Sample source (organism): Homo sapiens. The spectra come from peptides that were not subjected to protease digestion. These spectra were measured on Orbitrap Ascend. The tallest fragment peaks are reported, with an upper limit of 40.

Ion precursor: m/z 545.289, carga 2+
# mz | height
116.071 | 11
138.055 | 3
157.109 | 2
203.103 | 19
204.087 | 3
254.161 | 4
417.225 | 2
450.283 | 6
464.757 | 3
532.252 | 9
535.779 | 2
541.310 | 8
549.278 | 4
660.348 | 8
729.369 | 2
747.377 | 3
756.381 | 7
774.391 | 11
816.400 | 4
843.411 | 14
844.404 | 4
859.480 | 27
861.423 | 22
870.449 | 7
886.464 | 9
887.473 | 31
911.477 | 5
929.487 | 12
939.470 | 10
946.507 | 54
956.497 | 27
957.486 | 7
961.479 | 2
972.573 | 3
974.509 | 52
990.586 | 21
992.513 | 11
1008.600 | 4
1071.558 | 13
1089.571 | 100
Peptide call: RPYDKNISP, probability 0.99
PTMs: none
Elemental formula: C48H76N14O15
Species: Homo sapiens
Measured neutral mass: 1088.563 Da
Fragment ions: 1089.571 parent, 946.507 a8, 974.509 b8, 887.473 b7, 859.480 a7, 956.497 b8-H2O, 203.103 y2, 116.071 y1, 774.391 b6, 532.252 b4, 660.348 b5, 756.381 b6-H2O, 870.449 b7-NH3, 957.486 b8-NH3, 254.161 b2, 417.225 b3